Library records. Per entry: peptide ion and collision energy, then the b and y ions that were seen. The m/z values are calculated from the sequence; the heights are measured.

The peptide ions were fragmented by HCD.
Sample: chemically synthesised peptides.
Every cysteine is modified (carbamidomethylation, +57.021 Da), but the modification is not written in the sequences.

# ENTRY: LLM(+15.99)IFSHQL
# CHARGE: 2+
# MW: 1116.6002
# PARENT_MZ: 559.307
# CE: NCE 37
m/z (Th) | Int. | ion
:--- | :--- | :---
132.102 | 16 | y1+
227.175 | 82 | b2+
260.160 | 30 | y2+
374.211 | 47 | b3+
397.219 | 100 | y3+
446.223 | 4 | y7++
484.251 | 56 | y4+
631.320 | 79 | y5+
744.404 | 48 | y6+
891.439 | 35 | y7+
1004.523 | 6 | y8+

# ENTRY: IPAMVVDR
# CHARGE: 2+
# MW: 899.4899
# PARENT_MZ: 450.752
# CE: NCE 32
m/z (Th) | Int. | ion
:--- | :--- | :---
175.119 | 32 | y1+
211.144 | 11 | b2+
282.181 | 4 | b3+
290.146 | 4 | y2+
310.165 | 1 | y5++
389.214 | 21 | y3+
394.210 | 100 | y7++
488.283 | 33 | y4+
619.323 | 80 | y5+
690.360 | 100 | y6+
787.413 | 47 | y7+

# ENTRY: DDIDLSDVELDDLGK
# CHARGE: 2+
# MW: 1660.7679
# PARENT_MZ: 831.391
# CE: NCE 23
m/z (Th) | Int. | ion
:--- | :--- | :---
147.113 | 3 | y1+
204.134 | 19 | y2+
231.061 | 17 | b2+
317.218 | 7 | y3+
344.145 | 29 | b3+
432.245 | 9 | y4+
459.172 | 79 | b4+
502.251 | 1 | y9++
547.272 | 17 | y5+
572.256 | 39 | b5+
602.309 | 3 | y11++
659.288 | 18 | b6+
660.356 | 19 | y6+
716.364 | 13 | y13++
774.315 | 10 | b7+
789.399 | 41 | y7+
873.384 | 13 | b8+
888.467 | 19 | y8+
1002.426 | 8 | b9+
1003.494 | 40 | y9+
1090.526 | 100 | y10+
1115.510 | 3 | b10+
1203.610 | 24 | y11+
1230.537 | 1 | b11+
1318.637 | 41 | y12+
1345.564 | 2 | b12+
1431.721 | 2 | y13+
1458.648 | 3 | b13+
1515.670 | 1 | b14+

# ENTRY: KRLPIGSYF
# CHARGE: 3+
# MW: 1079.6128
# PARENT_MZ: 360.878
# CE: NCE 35
m/z (Th) | Int. | ion
:--- | :--- | :---
166.086 | 100 | y1+
199.647 | 1 | b3++
248.174 | 3 | b4++
285.203 | 4 | b2+
304.716 | 2 | b5++
329.150 | 1 | y2+
333.227 | 2 | b6++
376.742 | 7 | b7++
398.287 | 4 | b3+
458.274 | 1 | b8++
495.340 | 2 | b4+
608.424 | 4 | b5+
665.446 | 5 | b6+
683.340 | 1 | y6+
752.478 | 10 | b7+

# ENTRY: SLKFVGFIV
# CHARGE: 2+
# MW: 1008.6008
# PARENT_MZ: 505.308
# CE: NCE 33
m/z (Th) | Int. | ion
:--- | :--- | :---
118.086 | 49 | y1+
201.123 | 6 | b2+
231.170 | 33 | y2+
316.692 | 1 | b6++
329.218 | 5 | b3+
476.287 | 17 | b4+
575.355 | 12 | b5+
632.377 | 46 | b6+
779.445 | 100 | b7+
809.492 | 9 | y7+
892.529 | 10 | b8+

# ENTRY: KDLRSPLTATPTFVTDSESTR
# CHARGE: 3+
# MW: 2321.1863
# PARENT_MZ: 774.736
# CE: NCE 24
m/z (Th) | Int. | ion
:--- | :--- | :---
175.119 | 5 | y1+
244.129 | 4 | b2+
290.140 | 4 | y5++
363.199 | 5 | y3+
405.745 | 3 | b7++
456.269 | 6 | b8++
491.788 | 22 | b9++
542.311 | 100 | b10++
579.273 | 11 | y5+
590.838 | 7 | b11++
620.296 | 100 | y11++
641.362 | 19 | b12++
670.820 | 12 | y12++
694.300 | 18 | y6+
714.896 | 22 | b13++
764.430 | 30 | b14++
795.348 | 55 | y7+
810.483 | 4 | b7+
814.954 | 7 | b15++
872.467 | 5 | b16++
894.416 | 34 | y8+
911.531 | 4 | b8+
982.568 | 10 | b9+
1040.039 | 3 | y19++
1041.485 | 30 | y9+
1083.616 | 41 | b10+
1097.553 | 3 | y20++
1142.532 | 11 | y10+
1239.585 | 54 | y11+
1340.633 | 5 | y12+